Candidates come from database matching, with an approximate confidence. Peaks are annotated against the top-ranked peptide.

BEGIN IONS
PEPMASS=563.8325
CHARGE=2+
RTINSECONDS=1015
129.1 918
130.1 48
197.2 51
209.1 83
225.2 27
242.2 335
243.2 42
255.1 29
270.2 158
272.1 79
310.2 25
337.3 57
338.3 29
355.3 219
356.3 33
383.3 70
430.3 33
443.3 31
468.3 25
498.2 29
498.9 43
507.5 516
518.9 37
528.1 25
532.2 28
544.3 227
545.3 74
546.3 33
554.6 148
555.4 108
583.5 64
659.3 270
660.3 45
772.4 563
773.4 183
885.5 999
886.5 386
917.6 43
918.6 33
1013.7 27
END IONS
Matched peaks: y8+ 885.5, y7+ 772.4, y9++ 507.5, y8+ isotope 886.5, b2+ 242.2, y6+ 659.3, y5+ 544.3, b3+ 355.3, y7+ isotope 773.4, parent-H2O++ 554.6, y2+ 272.1, y5+ isotope 545.3, b5+ 583.5, b3-H2O+ 337.3, y6+ isotope 660.3, y4+ 430.3, y8++ 443.3, b2-NH3+ 225.2, y9+ 1013.7, b4+ 468.3
Best match: IKIIDNGTPR
Confidence: 99%
Modifications: none; Formula: C49H87N15O15; Calculated monoisotopic mass: 1125.6506 Da; Mass error: -0.1 ppm; Share of listed intensity explained: 70%; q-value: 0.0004; Organism: Ruminiclostridium cellulolyticum; Observed mass: 1125.650 Da

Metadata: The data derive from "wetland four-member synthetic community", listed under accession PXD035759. Cell pellets lysed in SDS/DTT buffer at 60 °C, TCA/acetone precipitation, filter-aided sample preparation with Trypsin/LysC digestion; 2D-LC-MS/MS, label-free, on an Orbitrap instrument. Recorded for this sample: organism: Ruminiclostridium cellulolyticum + Desulfovibrio vulgaris + Methanospirillum hungatei + Methanosaeta concilii; strain: H10 + Hildenborough + JF-1 + GP6; material: cells (quad-culture cell pellet); medium: modified VM medium with 10 g/L cellulose. Digestion enzyme: trypsin. Which instrument and fragmentation? LTQ Orbitrap Elite and HCD. Fragment tolerance: 0.5 m/z.